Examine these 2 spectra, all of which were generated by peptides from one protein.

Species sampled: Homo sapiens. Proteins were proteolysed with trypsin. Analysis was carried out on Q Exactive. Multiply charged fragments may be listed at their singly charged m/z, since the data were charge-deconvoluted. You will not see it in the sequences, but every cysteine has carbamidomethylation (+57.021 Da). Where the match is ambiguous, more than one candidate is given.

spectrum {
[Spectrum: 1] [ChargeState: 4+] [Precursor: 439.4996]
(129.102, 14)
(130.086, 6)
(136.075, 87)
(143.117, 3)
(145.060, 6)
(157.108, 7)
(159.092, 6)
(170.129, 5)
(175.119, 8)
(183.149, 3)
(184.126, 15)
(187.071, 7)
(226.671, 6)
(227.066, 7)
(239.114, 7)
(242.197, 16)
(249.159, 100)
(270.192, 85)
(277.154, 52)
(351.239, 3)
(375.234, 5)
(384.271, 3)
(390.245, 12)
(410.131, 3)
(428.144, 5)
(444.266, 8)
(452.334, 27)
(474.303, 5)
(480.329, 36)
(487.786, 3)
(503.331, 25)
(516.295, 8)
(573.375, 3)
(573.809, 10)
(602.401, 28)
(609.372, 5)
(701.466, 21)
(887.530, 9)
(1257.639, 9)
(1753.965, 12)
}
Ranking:
* RIPIEDGSGEVVLSRK - secure
Fragment assignments: y3 = 390.25, y4 = 503.33, y5 = 602.40, y6 = 701.47, y6^2 = 351.24, y8 = 887.53, y8^2 = 444.27, y9^2 = 487.79, y10^2 = 516.30, y11^2 = 573.81, b2 = 270.19, b3^2 = 184.13, b4 = 480.33, b5 = 609.37, y1-H2O = 129.10, y1-NH3 = 130.09, y12-H2O = 1257.64, b3-H2O^2 = 175.12, a2 = 242.20, a4 = 452.33, internal GS = 145.06, internal GE = 187.07

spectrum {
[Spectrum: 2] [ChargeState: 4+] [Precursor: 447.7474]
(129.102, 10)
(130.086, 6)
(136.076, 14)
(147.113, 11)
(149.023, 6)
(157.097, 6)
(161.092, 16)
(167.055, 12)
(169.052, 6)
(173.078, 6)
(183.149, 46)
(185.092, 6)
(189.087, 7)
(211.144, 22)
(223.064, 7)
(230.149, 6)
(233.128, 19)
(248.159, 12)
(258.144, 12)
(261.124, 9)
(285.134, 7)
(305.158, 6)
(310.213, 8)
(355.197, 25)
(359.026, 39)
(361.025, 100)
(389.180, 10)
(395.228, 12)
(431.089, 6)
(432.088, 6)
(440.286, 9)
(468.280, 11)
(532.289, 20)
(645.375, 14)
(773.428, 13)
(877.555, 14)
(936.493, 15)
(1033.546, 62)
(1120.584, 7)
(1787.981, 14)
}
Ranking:
* SGIPIVTSPYQIHFTK - secure
Fragment assignments: y1 = 147.11, y2 = 248.16, y3 = 395.23, y4 = 532.29, y5 = 645.38, y6 = 773.43, y7 = 936.49, y8 = 1033.55, y9 = 1120.58, b3 = 258.14, b4 = 355.20, b5 = 468.28, y1-H2O = 129.10, y1-NH3 = 130.09, a3 = 230.15, a5 = 440.29, internal PIV = 310.21, internal PYQ = 389.18, immonium Y = 136.08

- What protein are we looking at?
  Complement C3 (C3, P01024).